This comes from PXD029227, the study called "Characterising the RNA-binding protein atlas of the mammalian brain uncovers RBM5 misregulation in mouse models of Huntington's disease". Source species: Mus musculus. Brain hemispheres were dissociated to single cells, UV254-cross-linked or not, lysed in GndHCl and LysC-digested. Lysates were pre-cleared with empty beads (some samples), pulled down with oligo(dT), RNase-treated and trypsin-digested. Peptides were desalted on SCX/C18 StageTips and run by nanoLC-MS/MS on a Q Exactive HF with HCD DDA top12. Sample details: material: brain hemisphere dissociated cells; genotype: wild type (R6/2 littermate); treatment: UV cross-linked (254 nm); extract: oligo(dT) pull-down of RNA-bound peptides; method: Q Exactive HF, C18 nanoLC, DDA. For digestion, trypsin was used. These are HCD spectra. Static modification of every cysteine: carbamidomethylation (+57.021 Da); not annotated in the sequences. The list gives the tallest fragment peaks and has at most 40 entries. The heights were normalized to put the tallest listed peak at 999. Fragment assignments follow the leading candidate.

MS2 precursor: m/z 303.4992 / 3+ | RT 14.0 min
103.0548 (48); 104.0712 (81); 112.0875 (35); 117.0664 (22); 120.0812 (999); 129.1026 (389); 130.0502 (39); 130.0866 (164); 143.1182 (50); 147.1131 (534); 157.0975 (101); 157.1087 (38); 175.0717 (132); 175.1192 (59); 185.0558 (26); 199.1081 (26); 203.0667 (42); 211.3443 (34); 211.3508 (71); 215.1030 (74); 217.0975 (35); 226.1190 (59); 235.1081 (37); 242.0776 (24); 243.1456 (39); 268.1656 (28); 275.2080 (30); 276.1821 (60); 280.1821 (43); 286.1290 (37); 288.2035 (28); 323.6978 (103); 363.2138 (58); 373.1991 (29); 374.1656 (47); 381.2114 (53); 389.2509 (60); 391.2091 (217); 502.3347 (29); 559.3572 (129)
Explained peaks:
147.1131: y1 +K
275.2080: y2 +K
389.2509: y3 +N
502.3347: y4 +L
559.3572: y5 +G
280.1821: y5++
323.6978: y6++ +S
381.2114: y7++ +D
129.1026: y1-H2O
130.0866: y1-NH3
235.1081: a2
175.0717: int DS-CO
185.0558: int DS-H2O
203.0667: int DS
243.1456: int NK
120.0812: immonium F
ID: FDSGLNKK (confidence 99%)
Modified residues: none
Theoretical neutral mass: 907.4763 Da
Bond coverage: 7 of 7
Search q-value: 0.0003
Species: Mus musculus
Order not fixed by the main ion series: none